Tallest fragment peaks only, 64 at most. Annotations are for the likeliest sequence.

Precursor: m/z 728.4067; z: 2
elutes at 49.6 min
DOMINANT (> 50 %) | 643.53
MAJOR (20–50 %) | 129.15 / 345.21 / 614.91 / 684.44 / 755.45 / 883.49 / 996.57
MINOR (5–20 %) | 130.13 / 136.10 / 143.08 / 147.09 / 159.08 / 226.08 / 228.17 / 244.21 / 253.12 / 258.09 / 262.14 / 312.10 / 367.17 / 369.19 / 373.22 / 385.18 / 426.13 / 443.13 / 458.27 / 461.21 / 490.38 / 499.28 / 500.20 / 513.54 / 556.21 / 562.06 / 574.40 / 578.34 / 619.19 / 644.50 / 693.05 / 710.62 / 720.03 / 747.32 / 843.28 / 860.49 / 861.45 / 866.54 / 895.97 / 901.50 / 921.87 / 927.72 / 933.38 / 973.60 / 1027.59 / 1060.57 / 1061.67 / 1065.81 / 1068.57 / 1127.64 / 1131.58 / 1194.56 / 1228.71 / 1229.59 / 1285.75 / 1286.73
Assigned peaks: y1 +K (147.09), y2 +D (262.14), y4 +VE (490.38), y5 +E (619.19), y6 +K (747.32), y7 +L (860.49), y8 +I (973.60), y9 +S (1060.57), y10 +A (1131.58), y11 +P (1228.71), y11^2 (614.91), y12 +G (1285.75), y12^2 (643.53), y13^2 +V (693.05), b3 +AVG (228.17), b11 (1065.81), b12 +E (1194.56), y1-H2O (129.15), y2-H2O (244.21), y3-H2O (373.22), b7-H2O (578.34), a2 (143.08), y7+i (861.45), y9+i (1061.67), y12+i (1286.73)
Rank 1: AVGPASILKEVEDK - firm
Mods: none
Molecular formula: C64H110N16O22
Monoisotopic mass: 1454.7981 Da
Precursor error: +0.5 ppm
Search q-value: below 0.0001
Source protein: Zinc finger Ran-binding domain-containing protein 2 (Zranb2, Q9R020)
Organism: Mus musculus
Neutral mass: 1454.799 Da
Stretches of unproven order: none

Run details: The sample derives from Mus musculus. Sample details: strain: TX1072 female embryonic stem cell line or derived clone; material: embryonic stem cell nuclear extract; extract: anti-FLAG immunoprecipitation, on-bead digest. Cleaved with trypsin. Fragmentation by HCD; spectra measured on Orbitrap Fusion. Fragment masses are of low resolution, good to about 0.5 m/z.